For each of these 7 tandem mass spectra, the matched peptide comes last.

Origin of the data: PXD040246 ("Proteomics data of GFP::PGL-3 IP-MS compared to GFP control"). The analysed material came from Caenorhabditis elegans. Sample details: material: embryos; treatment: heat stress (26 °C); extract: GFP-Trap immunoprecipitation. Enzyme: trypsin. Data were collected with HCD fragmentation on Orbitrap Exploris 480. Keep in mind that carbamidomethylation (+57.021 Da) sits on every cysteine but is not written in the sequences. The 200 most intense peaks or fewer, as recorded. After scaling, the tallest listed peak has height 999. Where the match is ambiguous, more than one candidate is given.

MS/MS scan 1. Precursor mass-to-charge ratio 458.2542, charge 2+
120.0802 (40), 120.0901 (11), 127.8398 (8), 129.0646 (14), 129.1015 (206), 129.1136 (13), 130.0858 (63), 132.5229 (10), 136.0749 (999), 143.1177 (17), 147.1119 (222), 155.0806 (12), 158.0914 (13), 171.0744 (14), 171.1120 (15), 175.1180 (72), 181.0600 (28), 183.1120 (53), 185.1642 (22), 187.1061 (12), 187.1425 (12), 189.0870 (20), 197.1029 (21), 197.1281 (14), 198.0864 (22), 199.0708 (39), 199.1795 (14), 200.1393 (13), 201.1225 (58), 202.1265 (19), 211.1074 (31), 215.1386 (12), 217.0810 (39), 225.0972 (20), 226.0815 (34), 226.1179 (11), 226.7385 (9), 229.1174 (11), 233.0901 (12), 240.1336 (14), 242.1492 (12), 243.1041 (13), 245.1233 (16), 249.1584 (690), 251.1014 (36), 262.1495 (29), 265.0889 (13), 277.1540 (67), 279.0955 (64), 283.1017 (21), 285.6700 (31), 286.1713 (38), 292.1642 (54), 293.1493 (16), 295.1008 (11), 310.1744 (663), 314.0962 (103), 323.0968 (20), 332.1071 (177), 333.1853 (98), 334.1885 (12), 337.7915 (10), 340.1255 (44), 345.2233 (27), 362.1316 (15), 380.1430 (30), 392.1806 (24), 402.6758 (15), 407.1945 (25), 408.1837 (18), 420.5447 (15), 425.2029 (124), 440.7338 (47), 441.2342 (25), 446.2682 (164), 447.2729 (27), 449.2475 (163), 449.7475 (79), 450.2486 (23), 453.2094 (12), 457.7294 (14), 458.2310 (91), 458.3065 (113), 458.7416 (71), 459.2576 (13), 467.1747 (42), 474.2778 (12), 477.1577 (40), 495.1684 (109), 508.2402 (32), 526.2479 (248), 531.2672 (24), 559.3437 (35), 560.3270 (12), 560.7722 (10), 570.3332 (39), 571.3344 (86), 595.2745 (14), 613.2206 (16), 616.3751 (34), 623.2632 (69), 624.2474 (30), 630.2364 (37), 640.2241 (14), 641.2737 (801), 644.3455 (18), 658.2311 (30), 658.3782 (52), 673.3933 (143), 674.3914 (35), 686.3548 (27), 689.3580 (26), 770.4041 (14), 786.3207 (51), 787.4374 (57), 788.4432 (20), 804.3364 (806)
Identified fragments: 175.1180 = y1 +R | 262.1495 = y2 +S | 333.1853 = y3 +A | 446.2682 = y4 +L | 616.3751 = y6 +GI | 673.3933 = y7 +G | 787.4374 = y8 +N | 243.1041 = b2 +QN | 158.0914 = y1-NH3 | 245.1233 = y2-NH3 | 770.4041 = y8-NH3 | 225.0972 = b2-H2O | 226.0815 = b2-NH3 | 283.1017 = b3-NH3 | 340.1255 = b4-NH3 | 453.2094 = b5-NH3 | 449.2475 = precursor-H2O++ | 129.1136 = imm. R | 334.1885 = y3 iso1 | 447.2729 = y4 iso1 | 449.7475 = precursor-H2O++ iso1 | 450.2486 = precursor-H2O++ iso2 | 674.3914 = y7 iso1 | 788.4432 = y8 iso1
ID: QNGGILASR
Chance of being right: 90%
Could also be: -

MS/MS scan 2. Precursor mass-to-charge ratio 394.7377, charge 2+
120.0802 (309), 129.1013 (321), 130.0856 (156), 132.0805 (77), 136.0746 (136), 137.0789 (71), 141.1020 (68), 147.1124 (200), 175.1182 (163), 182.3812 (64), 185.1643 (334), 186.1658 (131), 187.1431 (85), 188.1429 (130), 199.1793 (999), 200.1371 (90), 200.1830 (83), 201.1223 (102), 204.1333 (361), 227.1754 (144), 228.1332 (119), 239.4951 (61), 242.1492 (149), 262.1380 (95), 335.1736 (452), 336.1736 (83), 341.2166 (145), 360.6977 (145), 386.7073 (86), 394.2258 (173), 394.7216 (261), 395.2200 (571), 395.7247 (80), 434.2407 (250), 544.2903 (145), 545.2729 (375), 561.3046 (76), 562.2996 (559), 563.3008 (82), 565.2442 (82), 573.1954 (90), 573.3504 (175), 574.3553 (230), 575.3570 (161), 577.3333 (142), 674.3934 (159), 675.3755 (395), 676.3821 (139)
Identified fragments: 147.1124 = y1 +K | 204.1333 = y2 +G | 335.1736 = y3 +M | 434.2407 = y4 +V | 562.2996 = y5 +Q | 227.1754 = b2 +LL | 129.1013 = y1-H2O | 130.0856 = y1-NH3 | 545.2729 = y5-NH3 | 199.1793 = a2 | 200.1371 = int. QV-CO | 228.1332 = int. QV | 242.1492 = int. LQ | 341.2166 = int. LQV | 200.1830 = a2 iso1 | 336.1736 = y3 iso1 | 563.3008 = y5 iso1
ID: LLQVMGK
Chance of being right: 99%
Could also be: -

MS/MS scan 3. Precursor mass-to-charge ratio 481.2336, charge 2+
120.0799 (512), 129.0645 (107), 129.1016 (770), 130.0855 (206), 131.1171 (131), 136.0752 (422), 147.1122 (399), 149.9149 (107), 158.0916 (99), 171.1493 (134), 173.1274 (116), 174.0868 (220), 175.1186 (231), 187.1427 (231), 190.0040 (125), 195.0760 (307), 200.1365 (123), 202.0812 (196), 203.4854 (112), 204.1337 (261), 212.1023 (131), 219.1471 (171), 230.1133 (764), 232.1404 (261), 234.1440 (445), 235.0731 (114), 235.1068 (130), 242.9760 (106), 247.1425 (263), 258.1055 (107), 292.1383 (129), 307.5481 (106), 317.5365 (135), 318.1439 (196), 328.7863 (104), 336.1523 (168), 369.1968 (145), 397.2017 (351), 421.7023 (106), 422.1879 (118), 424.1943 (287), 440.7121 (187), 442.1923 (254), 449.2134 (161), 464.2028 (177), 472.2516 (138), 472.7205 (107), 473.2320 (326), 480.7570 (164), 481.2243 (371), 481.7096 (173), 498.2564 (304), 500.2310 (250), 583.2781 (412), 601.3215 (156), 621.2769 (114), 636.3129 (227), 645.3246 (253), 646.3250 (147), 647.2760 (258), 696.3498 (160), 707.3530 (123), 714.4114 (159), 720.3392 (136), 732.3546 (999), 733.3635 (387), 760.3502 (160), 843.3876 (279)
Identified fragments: 147.1122 = y1 +K | 234.1440 = y2 +S | 397.2017 = y3 +Y | 498.2564 = y4 +T | 645.3246 = y5 +F | 732.3546 = y6 +S | 230.1133 = b2 +TQ | 129.1016 = y1-H2O | 130.0855 = y1-NH3 | 843.3876 = y7-NH3 | 421.7023 = y7-H2O++ | 212.1023 = b2-H2O | 472.7205 = precursor-NH3++ | 318.1439 = int. SFT-H2O | 336.1523 = int. SFT | 120.0799 = imm. F | 136.0752 = imm. Y | 646.3250 = y5 iso1 | 733.3635 = y6 iso1
ID: TQSFTYSK
Chance of being right: 99%
Could also be: -

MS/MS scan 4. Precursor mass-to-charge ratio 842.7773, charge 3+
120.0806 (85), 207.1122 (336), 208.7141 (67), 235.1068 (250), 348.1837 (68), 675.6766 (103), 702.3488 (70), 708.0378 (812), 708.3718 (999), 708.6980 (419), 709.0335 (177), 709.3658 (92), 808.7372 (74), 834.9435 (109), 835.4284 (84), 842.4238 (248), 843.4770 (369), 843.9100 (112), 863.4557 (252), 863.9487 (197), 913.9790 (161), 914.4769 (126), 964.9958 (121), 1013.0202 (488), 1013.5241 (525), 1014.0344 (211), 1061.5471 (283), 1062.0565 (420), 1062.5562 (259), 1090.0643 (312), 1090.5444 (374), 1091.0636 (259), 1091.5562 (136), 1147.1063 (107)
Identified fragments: 834.9435 = y15++ | 863.4557 = y16++ +G | 913.9790 = y17++ +T | 1013.0202 = y19++ +PT | 1061.5471 = y20++ +P | 1090.0643 = y21++ +G | 235.1068 = b2 +SF | 207.1122 = a2 | 120.0806 = imm. F | 914.4769 = y17++ iso1 | 1013.5241 = y19++ iso1 | 1014.0344 = y19++ iso2 | 1062.0565 = y20++ iso1 | 1062.5562 = y20++ iso2
ID: SFLGPPTTGGSLLGPSQPRPQEFR
Chance of being right: 90%
Could also be: -

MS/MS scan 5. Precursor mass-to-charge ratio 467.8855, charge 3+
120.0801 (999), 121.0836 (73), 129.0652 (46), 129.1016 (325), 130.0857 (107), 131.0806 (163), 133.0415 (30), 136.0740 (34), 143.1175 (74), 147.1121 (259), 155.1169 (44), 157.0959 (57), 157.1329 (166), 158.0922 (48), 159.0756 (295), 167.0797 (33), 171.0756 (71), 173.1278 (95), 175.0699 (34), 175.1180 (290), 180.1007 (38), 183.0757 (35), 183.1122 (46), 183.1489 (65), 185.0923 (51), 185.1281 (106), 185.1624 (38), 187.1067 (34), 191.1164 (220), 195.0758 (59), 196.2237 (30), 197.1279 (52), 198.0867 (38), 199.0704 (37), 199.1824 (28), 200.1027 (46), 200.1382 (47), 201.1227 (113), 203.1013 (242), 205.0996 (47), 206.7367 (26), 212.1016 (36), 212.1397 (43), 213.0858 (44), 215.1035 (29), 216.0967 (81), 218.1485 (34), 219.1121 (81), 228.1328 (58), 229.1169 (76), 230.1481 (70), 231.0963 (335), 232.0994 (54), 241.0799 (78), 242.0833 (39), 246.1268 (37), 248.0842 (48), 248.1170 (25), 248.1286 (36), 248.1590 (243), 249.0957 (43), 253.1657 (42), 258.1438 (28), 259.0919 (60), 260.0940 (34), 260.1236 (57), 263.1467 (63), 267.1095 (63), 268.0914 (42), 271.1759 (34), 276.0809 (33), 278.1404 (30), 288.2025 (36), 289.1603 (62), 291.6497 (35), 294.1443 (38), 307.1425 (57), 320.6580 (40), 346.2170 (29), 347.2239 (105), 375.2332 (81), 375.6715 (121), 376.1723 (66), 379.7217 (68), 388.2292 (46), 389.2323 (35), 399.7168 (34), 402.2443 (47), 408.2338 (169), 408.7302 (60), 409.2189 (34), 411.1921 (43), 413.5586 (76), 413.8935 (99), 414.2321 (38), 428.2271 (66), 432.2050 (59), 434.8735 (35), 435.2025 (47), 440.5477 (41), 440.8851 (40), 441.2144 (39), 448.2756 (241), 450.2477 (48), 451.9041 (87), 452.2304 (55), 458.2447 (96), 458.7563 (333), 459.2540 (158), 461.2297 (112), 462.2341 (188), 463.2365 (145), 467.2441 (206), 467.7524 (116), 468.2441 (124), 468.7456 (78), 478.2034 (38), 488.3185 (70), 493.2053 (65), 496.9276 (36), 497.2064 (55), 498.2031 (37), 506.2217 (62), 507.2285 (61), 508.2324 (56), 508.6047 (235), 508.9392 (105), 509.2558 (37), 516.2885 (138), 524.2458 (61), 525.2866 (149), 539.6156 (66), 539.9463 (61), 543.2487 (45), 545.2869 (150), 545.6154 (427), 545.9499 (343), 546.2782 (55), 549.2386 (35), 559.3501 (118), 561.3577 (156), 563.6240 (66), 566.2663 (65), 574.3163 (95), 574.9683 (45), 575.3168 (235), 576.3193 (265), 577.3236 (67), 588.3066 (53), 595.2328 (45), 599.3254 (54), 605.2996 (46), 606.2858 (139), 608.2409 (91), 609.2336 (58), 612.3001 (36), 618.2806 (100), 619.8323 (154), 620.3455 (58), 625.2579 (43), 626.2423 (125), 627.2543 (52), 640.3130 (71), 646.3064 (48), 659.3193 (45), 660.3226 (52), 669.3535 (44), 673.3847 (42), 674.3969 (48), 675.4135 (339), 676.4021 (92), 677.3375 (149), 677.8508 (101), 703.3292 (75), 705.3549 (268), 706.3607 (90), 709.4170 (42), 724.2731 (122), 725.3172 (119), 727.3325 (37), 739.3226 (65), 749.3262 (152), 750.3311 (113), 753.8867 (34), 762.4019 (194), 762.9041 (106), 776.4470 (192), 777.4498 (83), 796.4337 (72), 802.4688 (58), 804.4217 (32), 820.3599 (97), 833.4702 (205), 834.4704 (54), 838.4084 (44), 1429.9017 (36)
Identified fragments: 175.1180 = y1 +R | 288.2025 = y2 +I | 402.2443 = y3 +N | 516.2885 = y4 +N | 267.1095 = b2 +EH | 497.2064 = b4 +TE | 626.2423 = b5 +E | 739.3226 = b6 +L | 158.0922 = y1-NH3 | 271.1759 = y2-NH3 | 599.3254 = y5-CH4SO | 646.3064 = y5-NH3 | 249.0957 = b2-H2O | 608.2409 = b5-H2O
ID: EHTEELM(+15.99)NNIR
Chance of being right: 90%
Could also be: -

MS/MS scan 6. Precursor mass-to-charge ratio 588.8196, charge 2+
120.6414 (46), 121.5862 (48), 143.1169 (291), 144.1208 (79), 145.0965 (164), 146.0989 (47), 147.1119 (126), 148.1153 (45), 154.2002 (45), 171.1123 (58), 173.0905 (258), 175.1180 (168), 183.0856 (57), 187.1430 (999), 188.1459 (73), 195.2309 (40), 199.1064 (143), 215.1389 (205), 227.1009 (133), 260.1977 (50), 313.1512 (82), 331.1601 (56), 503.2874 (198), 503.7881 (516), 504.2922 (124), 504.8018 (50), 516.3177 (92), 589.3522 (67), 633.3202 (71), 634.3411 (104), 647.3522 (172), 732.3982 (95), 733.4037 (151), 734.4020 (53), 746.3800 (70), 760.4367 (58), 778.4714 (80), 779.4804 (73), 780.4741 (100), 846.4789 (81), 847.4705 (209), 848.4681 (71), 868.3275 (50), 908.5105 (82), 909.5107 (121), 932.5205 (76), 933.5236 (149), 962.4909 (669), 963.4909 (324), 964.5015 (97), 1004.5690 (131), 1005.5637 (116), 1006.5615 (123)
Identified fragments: 175.1180 = y1 +R | 516.3177 = y4 +LLD | 647.3522 = y5 +M | 760.4367 = y6 +L | 847.4705 = y7 +S | 962.4909 = y8 +D | 215.1389 = b2 +TI | 187.1430 = a2 | 188.1459 = a2 iso1 | 848.4681 = y7 iso1 | 963.4909 = y8 iso1 | 964.5015 = y8 iso2
ID: TIDSLMLLDR
Chance of being right: 99%
Could also be: -

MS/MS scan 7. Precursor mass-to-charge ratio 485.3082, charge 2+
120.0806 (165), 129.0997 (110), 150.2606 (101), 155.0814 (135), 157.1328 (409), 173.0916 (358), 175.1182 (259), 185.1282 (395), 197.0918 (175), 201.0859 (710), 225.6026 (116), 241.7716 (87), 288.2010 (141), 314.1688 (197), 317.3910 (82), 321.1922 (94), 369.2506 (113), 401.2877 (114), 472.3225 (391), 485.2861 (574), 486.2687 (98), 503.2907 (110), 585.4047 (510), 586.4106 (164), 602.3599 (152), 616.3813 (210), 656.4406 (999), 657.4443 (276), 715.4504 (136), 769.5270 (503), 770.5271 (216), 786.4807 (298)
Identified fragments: 175.1182 = y1 +R | 288.2010 = y2 +I | 401.2877 = y3 +L | 472.3225 = y4 +A | 585.4047 = y5 +L | 656.4406 = y6 +A | 769.5270 = y7 +I | 201.0859 = b2 +AE | 314.1688 = b3 +I | 173.0916 = a2 | 157.1328 = int. IA-CO | 185.1282 = int. IA | 369.2506 = int. IALA | 586.4106 = y5 iso1 | 657.4443 = y6 iso1 | 770.5271 = y7 iso1
ID: AEIALALIR
Chance of being right: 99%
Could also be: -